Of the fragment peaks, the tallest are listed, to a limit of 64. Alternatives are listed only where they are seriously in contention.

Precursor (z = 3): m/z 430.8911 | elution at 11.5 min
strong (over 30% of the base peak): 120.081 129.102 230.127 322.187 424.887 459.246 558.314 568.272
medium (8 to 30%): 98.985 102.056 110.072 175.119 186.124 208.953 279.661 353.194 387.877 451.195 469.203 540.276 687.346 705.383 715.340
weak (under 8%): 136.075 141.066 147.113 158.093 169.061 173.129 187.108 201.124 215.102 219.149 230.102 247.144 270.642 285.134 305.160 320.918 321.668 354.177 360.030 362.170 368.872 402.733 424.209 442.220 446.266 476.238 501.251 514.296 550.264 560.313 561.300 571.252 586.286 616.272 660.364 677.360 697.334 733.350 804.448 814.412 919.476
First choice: EGGKDVFVHFR
Certainty: 99%
Modified residues: none | Elemental formula: C59H87N17O16 | Explained intensity: 78% | Backbone bonds with an ion: 9 of 10 | Order not fixed by the main ion series: G3-K4
Identified fragments:
a1 102.056
imm. H 110.072
imm. F 120.081
y1-NH3 158.093
b2-H2O 169.061
y1 175.119
GK internal 186.124
DV-CO internal 187.108
DV internal 215.102
VF-CO internal 219.149
y3++ 230.127
VF internal 247.144
y4++ 279.661
b6-NH3++ 285.134
y2-NH3 305.160
y2 322.187
y5++ 353.194
b4-H2O 354.177
DVF internal 362.170
y9+++ 368.872
y10+++ 387.877
y6++ 402.733
p-H2O+++ 424.887
y3-NH3 442.220
y3 459.246
b5-H2O 469.203
b9-H2O++ 476.238
b10-NH3++ 550.264
y4 558.314
b6-H2O 568.272
b6 586.286
y5 705.383
b7-H2O 715.340
b7 733.350
y6 804.448
b8-H2O 814.412
y7 919.476

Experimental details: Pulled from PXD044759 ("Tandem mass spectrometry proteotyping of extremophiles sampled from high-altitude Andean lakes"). Sample conditions: organism: unclassified Chromatiaceae bacterium; strain: isolate SS13; material: cells. For digestion, trypsin was used. The experiment used Q Exactive HF as its mass spectrometer.